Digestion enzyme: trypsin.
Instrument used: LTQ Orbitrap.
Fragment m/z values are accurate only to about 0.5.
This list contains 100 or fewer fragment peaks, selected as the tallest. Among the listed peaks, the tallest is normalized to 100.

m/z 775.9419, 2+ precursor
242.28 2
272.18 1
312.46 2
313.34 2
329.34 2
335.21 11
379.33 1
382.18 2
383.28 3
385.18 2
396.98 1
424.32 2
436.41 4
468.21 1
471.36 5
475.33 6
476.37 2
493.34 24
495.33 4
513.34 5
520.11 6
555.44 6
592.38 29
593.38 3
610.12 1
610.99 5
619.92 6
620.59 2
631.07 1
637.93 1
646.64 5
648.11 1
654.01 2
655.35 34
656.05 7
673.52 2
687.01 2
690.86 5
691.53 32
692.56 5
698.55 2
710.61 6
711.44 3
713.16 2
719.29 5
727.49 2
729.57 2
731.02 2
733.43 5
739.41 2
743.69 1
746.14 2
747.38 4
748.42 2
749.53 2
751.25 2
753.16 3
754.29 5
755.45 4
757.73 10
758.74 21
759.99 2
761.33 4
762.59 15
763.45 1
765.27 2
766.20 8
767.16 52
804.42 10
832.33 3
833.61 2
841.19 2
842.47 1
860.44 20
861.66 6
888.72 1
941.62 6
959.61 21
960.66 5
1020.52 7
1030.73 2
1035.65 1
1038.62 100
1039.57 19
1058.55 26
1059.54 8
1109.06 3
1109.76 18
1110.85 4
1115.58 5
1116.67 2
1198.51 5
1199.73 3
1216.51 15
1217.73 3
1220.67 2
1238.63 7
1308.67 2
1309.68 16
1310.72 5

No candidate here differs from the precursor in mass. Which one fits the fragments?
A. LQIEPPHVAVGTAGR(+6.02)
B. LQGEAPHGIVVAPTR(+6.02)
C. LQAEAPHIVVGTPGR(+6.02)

Result: C, LQAEAPHIVVGTPGR(+6.02). Matched fragment ions of the b and y series: 5 for A, 8 for B and 27 for C.

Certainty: 99%
Peak assignments:
335.21 → y3
436.41 → y4
493.34 → y5
592.38 → y6
691.53 → y7
804.42 → y8
1038.62 → y10
1109.76 → y11
555.44 → y11²⁺
1238.63 → y12
619.92 → y12²⁺
1309.68 → y13
655.35 → y13²⁺
242.28 → b2
513.34 → b5
747.38 → b7
860.44 → b8
959.61 → b9
1058.55 → b10
1115.58 → b11
1216.51 → b12
475.33 → y5-H2O
1020.52 → y10-H2O
424.32 → b4-H2O
495.33 → b5-H2O
767.16 → parent-H2O²⁺
476.37 → y5-H2O iso1
692.56 → y7 iso1
748.42 → b7 iso1
960.66 → b9 iso1
1039.57 → y10 iso1
1059.54 → b10 iso1
1110.85 → y11 iso1
1116.67 → b11 iso1
1310.72 → y13 iso1